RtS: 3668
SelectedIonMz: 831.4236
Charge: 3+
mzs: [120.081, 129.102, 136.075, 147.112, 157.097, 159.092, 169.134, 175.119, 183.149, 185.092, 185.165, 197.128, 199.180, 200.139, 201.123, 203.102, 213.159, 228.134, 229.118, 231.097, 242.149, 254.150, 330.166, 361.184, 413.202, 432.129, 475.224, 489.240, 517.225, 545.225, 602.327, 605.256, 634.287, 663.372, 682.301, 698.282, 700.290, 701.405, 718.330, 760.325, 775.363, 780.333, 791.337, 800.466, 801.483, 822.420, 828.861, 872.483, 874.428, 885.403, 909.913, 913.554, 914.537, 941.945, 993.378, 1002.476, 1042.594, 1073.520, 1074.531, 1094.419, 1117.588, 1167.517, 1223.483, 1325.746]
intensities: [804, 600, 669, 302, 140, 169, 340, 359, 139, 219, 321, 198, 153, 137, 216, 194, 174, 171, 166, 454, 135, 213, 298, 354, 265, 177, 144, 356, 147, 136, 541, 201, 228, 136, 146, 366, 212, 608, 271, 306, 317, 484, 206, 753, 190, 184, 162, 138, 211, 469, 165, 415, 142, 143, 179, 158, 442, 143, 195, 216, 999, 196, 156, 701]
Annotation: 120.081 is imm. F, 175.119 is y1, 203.102 is a2, 231.097 is b2, 330.166 is b3, 361.184 is y3, 413.202 is internal PSVE, 489.240 is y4, 602.327 is y5, 663.372 is y12(2+), 701.405 is y6, 800.466 is y7, 913.554 is y8, 1042.594 is y9, 1167.517 is b11, 1325.746 is y12
Best hit: TEVFSTATDSQPSVEIVVLQGER (0.99)
Elemental formula: C107H174N28O40
Theoretical neutral mass: 2491.2442 Da
Mass error: +1.9 ppm
Cleavages seen: 11 of 22
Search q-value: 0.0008
Stretches of unproven order: T1-E2, F4-Q11, P12-V14, G21-E22

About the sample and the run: Proteolysis was carried out with trypsin. Note that fragmentation was by HCD.